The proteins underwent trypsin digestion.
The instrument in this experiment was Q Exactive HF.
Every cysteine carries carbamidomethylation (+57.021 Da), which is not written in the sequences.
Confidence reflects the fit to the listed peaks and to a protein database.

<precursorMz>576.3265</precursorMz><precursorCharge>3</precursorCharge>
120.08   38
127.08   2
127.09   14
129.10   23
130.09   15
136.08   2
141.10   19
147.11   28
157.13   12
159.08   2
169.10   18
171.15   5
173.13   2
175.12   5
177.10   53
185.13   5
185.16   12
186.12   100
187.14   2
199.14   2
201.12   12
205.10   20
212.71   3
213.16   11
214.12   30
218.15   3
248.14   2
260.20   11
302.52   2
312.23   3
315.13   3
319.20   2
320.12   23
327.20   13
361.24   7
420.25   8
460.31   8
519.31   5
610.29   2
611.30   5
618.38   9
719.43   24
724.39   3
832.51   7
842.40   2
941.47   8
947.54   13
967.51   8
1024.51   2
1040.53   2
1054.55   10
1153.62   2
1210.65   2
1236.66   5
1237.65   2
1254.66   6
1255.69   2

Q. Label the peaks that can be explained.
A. y1 147.11, y2 260.20, y3 361.24, y4 460.31, b2 214.12, b3 327.20, b9^2+ 519.31, y1-H2O 129.10, y1-NH3 130.09, a2 186.12, int(VLV) 312.23

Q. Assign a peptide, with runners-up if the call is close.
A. NVLVVIERNDDVTLK [99%]
Probably mixed in: GFDITVVTTAK (2+), giving b2 205.10, y2 218.15, y3 319.20, b3 320.12, y4 420.25, y6 618.38, y7 719.43, y8 832.51, y9 947.54